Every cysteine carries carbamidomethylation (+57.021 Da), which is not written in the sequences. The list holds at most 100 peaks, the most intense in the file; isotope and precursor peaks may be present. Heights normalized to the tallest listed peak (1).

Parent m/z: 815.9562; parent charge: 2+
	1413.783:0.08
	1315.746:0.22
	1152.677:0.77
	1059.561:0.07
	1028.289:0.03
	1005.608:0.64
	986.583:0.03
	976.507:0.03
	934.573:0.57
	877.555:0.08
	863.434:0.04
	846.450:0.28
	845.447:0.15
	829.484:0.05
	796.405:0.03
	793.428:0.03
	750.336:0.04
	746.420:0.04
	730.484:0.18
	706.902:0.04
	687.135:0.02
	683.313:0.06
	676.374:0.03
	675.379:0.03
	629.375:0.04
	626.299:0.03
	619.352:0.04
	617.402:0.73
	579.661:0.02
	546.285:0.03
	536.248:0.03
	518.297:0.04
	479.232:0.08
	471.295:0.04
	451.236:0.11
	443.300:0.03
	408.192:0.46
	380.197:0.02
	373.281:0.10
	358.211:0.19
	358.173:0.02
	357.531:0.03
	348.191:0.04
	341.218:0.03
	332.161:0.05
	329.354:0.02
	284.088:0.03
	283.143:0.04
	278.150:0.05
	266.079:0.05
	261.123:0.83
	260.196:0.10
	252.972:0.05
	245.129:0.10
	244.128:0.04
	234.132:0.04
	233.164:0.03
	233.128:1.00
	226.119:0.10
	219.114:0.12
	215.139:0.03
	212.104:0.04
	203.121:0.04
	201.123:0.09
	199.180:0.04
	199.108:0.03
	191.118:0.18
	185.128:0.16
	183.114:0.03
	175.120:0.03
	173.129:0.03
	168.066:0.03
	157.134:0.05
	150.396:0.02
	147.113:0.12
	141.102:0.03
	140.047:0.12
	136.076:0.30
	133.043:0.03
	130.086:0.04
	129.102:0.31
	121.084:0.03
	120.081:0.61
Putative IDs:
#1 FAPYFAGFLPFLLK	99%
Mods: none
Calculated monoisotopic mass: 1629.8959 Da
Mass error: +1.2 ppm
Backbone bonds with an ion: 11 of 13
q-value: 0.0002
Taxon: Nematostella vectensis
Precursor neutral mass: 1629.898 Da
Peak identities: y1 +K 147.11, y2 +L 260.20, y3 +L 373.28, y5 +PF 617.40, y6 +L 730.48, y7 +F 877.56, y8 +G 934.57, y9 +A 1005.61, y10 +F 1152.68, y11 +Y 1315.75, y12^2 +P 706.90, b2 +FA 219.11, b4 +PY 479.23, b5 +F 626.30, y1-H2O 129.10, y1-NH3 130.09, a2 191.12, a4 451.24, int(PY-CO) 233.13, int(PF) 245.13, int(PY) 261.12, int(APY) 332.16, int(FLP) 358.21, int(PYF) 408.19, int(LPFL) 471.30, int(PYFAG) 536.25, int(PYFAGF) 683.31, immonium F 120.08, immonium Y 136.08, immonium F iso1 121.08, int(PY-CO) iso1 234.13

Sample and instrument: Source organism: Nematostella vectensis. enzyme=trypsin. Recorded on Q Exactive. These are deconvoluted peaks, so an ion of higher charge, the precursor included, can appear at its 1+ m/z.